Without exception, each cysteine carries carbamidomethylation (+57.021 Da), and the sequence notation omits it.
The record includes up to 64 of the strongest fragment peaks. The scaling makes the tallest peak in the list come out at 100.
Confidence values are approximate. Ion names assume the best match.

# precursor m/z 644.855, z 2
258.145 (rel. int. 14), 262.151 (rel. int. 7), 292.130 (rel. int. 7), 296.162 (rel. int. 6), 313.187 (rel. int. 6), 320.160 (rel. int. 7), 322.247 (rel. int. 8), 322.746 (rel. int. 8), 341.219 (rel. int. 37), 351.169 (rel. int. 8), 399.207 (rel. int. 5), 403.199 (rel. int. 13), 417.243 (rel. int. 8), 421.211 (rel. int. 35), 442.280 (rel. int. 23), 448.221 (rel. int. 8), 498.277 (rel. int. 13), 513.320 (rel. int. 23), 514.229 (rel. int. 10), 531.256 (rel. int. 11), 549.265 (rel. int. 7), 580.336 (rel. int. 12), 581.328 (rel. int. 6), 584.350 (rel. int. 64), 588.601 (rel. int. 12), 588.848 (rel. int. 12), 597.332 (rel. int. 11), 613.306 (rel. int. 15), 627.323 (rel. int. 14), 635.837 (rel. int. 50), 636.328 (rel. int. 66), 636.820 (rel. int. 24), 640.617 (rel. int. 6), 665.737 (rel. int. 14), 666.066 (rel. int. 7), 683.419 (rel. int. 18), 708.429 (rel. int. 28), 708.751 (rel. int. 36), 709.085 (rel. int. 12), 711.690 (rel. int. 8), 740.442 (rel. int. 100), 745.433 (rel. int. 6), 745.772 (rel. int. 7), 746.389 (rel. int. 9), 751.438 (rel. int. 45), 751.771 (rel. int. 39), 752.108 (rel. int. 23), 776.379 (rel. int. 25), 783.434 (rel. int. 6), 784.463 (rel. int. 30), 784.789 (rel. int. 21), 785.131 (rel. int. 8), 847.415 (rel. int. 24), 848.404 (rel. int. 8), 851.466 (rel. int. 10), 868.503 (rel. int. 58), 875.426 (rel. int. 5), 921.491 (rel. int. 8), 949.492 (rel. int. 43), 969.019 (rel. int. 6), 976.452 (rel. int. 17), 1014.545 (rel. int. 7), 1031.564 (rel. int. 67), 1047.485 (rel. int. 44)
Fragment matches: 258.15 (b(2)); 292.13 (internal YQ); 403.20 (b(3)-18); 421.21 (b(3)); 442.28 (y(4)); 448.22 (internal YQGV); 513.32 (y(5)); 531.26 (b(4)-18); 549.27 (b(4)); 580.34 (y(11)(2+)); 584.35 (y(6)); 635.84 (parent-18(2+)); 683.42 (y(7)); 740.44 (y(8)); 776.38 (b(7)); 847.42 (b(8)); 851.47 (y(9)-17); 868.50 (y(9)); 1014.55 (y(10)-17); 1031.56 (y(10))
Ranking:
* EKYQGVAAPVAR [99%]
Mods: none
Bonds covered: 8 of 11
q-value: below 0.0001
Protein's organism: Myxococcus xanthus
Precursor neutral mass: 1287.695 Da
Residues the ladder does not order: P9-R12
Likely interfering peptide: QLAEAYDVHSR (2+, m/z 644.82): 262.15 (y(2)); 313.19 (b(3)); 399.21 (y(3)); 498.28 (y(4)); 613.31 (y(5)); 976.45 (y(8)); 1047.49 (y(9))

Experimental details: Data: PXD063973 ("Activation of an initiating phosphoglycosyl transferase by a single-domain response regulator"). The sample comes from Myxococcus xanthus DK 1622. Experimental condition: strain: DK1622 background; material: cells. Digestion: trypsin. Fragment spectra were generated by HCD and measured on Orbitrap Exploris 480.